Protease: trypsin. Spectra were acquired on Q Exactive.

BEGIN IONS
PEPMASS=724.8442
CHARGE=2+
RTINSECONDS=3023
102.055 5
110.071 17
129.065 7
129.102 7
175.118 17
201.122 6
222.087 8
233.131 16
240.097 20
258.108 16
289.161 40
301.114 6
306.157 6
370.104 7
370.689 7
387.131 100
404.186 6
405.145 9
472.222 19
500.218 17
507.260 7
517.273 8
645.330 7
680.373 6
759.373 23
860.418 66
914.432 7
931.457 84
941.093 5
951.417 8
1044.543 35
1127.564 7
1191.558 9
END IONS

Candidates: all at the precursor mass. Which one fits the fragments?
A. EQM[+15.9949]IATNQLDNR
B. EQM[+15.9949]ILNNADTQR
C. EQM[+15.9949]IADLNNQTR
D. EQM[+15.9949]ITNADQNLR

Option A, EQM[+15.9949]IATNQLDNR. b and y ions matched in the spectrum: 11 for A, 6 for B, 7 for C and 7 for D.

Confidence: 99%
Explained peaks:
* 102.055 = a1
* 175.118 = y1
* 240.097 = b2-18
* 258.108 = b2
* 289.161 = y2
* 387.131 = b3-18
* 404.186 = y3
* 405.145 = b3
* 500.218 = b4-18
* 517.273 = y4
* 645.330 = y5
* 759.373 = y6
* 860.418 = y7
* 914.432 = y8-17
* 931.457 = y8
* 1044.543 = y9